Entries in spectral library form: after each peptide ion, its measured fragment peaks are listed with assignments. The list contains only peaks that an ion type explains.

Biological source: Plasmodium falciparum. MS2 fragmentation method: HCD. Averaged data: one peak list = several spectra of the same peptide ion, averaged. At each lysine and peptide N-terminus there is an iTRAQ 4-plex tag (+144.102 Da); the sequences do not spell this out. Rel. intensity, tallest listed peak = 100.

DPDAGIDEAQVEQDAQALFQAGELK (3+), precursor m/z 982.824
101.071[12] <imm(Q)>
102.055[7] <imm(E)>
145.109[16] <cleaved tag>
200.104[19] <int AQ>
201.124[8] <int ID-CO>
213.088[12] <int PD>
229.119[8] <int ID>
230.114[8] <int EQ-CO>
240.099[12] <int EQ-H2O>
244.094[13] <int QD>
245.078[20] <int DE>
258.110[9] <int EQ>
260.137[8] <b1>
284.125[26] <int PDA>
291.216[100] <y1>
315.132[15] <int QDA>
404.301[59] <y2>
472.218[34] <b3>
543.251[22] <b4>
590.366[52] <y4>
600.277[37] <b5>
661.402[46] <y5>
713.360[47] <b6>
772.436[13] <y6-NH3>
789.459[24] <y6>
828.388[42] <b7>
936.530[60] <y7>
957.430[40] <b8>
1028.462[27] <b9>
1049.615[26] <y8>
1120.650[23] <y9>
1156.527[44] <b10>
1255.596[25] <b11>
1384.641[7] <b12>
Estimated confidence: very high, 99%

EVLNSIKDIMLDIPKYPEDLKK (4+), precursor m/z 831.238
136.076[35] <imm(Y)>
145.108[27] <cleaved tag>
211.145[15] <int IP>
246.158[14] <a1>
274.155[31] <b1>
291.217[40] <y1>
338.754[23] <y3^2+>
486.307[18] <b3>
536.836[21] <b7^2+>
555.010[14] <y10^3+>
594.350[87] <b8^2+>
650.892[66] <b9^2+>
676.500[28] <y3>
687.388[15] <b5>
714.760[24] <b15^3+>
716.411[29] <b10^2+>
716.904[31] <b10^2+ isotope>
769.114[28] <b16^3+>
775.473[100] <y9^2+>
821.955[14] <b12-NH3^2+>
826.738[15] <prec-H2O^4+>
826.987[16] <prec-NH3^4+>
827.241[18] <prec-NH3^4+ isotope>
1011.588[20] <y13^2+>
1017.622[75] <y6>
1180.692[14] <y7>
Estimated confidence: very high, 99%

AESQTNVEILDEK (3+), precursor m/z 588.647
101.071[7] <imm(Q)>
102.055[11] <imm(E)>
145.109[30] <cleaved tag>
198.088[7] <int SQ-H2O>
201.124[7] <int VE-CO>
216.099[9] <int SQ>
229.120[15] <int VE>
291.216[100] <y1>
345.191[15] <b2>
402.249[38] <y2-H2O>
414.213[9] <b3-H2O>
420.260[95] <y2>
432.223[14] <b3>
532.288[5] <a4>
535.288[67] <y3>
542.273[15] <b4-H2O>
560.283[36] <b4>
643.321[20] <b5-H2O>
648.373[49] <y4>
661.332[17] <b5>
757.365[9] <b6-H2O>
758.356[7] <b6-NH3>
761.458[23] <y5>
775.375[52] <b6>
872.496[5] <y6-H2O>
874.443[16] <b7>
890.502[13] <y6>
986.461[6] <b8-NH3>
1003.487[20] <b8>
Estimated confidence: very high, 99%

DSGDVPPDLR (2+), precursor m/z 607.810
145.108[4] <cleaved tag>
158.092[5] <y1-NH3>
175.119[21] <y1>
213.086[2] <int PD>
260.135[4] <b1>
271.176[12] <y2-NH3>
288.203[62] <y2>
519.216[100] <b4>
580.306[5] <y5-NH3>
590.288[4] <a5>
597.334[35] <y5>
598.802[4] <prec-H2O^2+>
618.284[44] <b5>
696.403[29] <y6>
927.417[10] <b8>
955.487[6] <y9>
Estimated confidence: very high, 99%